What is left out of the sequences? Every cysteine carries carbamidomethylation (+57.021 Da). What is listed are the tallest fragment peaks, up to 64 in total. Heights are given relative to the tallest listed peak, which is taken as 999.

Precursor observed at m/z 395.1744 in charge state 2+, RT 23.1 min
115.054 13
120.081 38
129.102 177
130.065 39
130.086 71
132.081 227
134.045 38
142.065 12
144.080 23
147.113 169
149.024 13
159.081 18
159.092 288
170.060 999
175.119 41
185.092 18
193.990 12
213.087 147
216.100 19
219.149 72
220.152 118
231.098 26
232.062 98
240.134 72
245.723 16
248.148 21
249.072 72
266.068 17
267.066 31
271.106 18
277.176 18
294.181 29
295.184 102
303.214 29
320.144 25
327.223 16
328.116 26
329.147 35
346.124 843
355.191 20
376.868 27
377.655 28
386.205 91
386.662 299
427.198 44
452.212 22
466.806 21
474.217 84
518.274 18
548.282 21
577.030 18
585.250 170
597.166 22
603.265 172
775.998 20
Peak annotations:
mz,ion
134.05,y1
249.07,y2
346.12,y3
474.22,y4
603.27,y5
328.12,y3-H2O
585.25,y5-H2O
427.20,b3-NH3
320.14,b5-NH3 2+
386.66,p-NH3 2+
185.09,PD-CO internal
213.09,PD internal
159.09,imm. W
Hits:
  WEKPDD, probability 0.99
Modifications: none | Calculated mass: 788.3341 Da | Explained intensity: 43% | Bond coverage: 5 of 5 | Observed mass: 788.334 Da | Stretches of unproven order: none

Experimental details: Organism(s): Homo sapiens. Fragmented using HCD.